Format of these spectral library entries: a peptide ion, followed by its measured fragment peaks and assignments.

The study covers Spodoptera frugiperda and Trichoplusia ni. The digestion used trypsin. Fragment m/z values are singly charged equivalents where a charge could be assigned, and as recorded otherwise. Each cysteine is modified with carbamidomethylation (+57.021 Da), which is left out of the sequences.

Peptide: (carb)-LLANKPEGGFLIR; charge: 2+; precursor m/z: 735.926
'120.081','1' [imm. F]
'129.102','12' [a1]
'157.097','8' [b1]
'175.119','4' [y1]
'186.123','2'
'199.180','1' [internal-LI-CO]
'209.091','1'
'226.119','9'
'227.175','3' [internal-LI]
'243.147','7' [internal-NK]
'270.181','16' [b2]
'297.155','4'
'299.172','2' [internal-LAN]
'314.183','3' [internal-ANK]
'341.218','4' [b3]
'410.238','1'
'508.799','2' [y9²⁺]
'523.324','2'
'601.328','1'
'662.402','8' [y6]
'705.910','1'
'719.397','1'
'791.436','3' [y7]
'848.147','1'
'870.484','1' [y8-H2O]
'888.495','100' [y8]
'1016.586','6' [y9]
'1113.612','2' [y10-NH3]
'1130.641','17' [y10]
'1132.661','1'
'1201.672','7' [y11]
'1202.658','2'
'1314.727','2'
'1314.753','5' [y12]
'1427.830','15'
'1453.816','5'
'1470.850','22' [p]
Assignment confidence: 85%